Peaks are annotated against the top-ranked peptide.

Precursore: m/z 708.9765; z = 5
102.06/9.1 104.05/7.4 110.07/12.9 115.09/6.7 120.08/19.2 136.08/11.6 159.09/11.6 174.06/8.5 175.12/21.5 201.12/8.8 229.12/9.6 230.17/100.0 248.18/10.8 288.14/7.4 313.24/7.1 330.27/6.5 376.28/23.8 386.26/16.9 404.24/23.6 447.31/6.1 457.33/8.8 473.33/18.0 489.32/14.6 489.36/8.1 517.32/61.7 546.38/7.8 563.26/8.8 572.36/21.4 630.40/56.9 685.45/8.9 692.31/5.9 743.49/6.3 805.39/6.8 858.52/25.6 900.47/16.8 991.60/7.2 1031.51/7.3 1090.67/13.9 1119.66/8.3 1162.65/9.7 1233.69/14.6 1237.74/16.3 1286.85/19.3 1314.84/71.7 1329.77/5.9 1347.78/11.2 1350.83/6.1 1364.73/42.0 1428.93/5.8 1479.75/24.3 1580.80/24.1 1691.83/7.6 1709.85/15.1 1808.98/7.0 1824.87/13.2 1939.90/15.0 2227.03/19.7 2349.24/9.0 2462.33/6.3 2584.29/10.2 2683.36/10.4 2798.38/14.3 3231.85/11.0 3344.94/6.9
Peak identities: [(102.06, "imm E"), (104.05, "imm M"), (159.09, "imm W"), (175.12, "y1"), (201.12, "internal-SI"), (229.12, "internal-LD"), (230.17, "whole tag"), (288.14, "internal-PW(kyn)"), (404.24, "b2"), (457.33, "internal-VK(tmt)"), (489.32, "a3"), (517.32, "b3"), (563.26, "y4"), (572.36, "internal-DVK(tmt)"), (630.40, "b4"), (685.45, "internal-LDVK(tmt)"), (692.31, "y5"), (743.49, "b5"), (805.39, "y6"), (858.52, "b6"), (1162.65, "y7"), (1233.69, "y8"), (1286.85, "a8"), (1314.84, "b8"), (1364.73, "y9"), (1479.75, "y10"), (1580.80, "y11"), (1691.83, "y12-H2O"), (1709.85, "y12"), (1824.87, "y13"), (1939.90, "y14"), (2227.03, "y16"), (2584.29, "y17"), (2683.36, "y18"), (2798.38, "y19")]
ID: (tmt)-SSILLDVK(tmt)PW(kyn)DDETDMAK(tmt)LEEC(cam)VR (prob. 0.85) / something unlisted (prob. 0.15)
Formula: C145[13C]12H257N34[15N]3O50S2; Monoisotopic mass: 3539.8460 Da; Share of listed intensity explained: 71%; Source protein: Elongation factor 1-beta (EEF1B2, P24534); Position in protein: 140-163; Measured neutral mass: 3539.846 Da; Order taken from the database: S1-S2, P9-W10, E21-V23

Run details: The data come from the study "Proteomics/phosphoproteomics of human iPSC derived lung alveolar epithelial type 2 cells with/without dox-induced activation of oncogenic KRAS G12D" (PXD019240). Species: Homo sapiens. Sample details: strain: iPSC line with NKX2-1 GFP and SFTPC tdTomato reporters; material: iPSC-derived alveolar epithelial type 2 cells; genotype: doxycycline-inducible KRAS G12D in AAVS1; extract: whole proteome; tmt mix: doxycycline vs vehicle. Protein digestion was performed with trypsin. The peptides were measured on Q Exactive HF-X. Where isotope peaks gave a fragment's charge, it was converted to its singly charged m/z.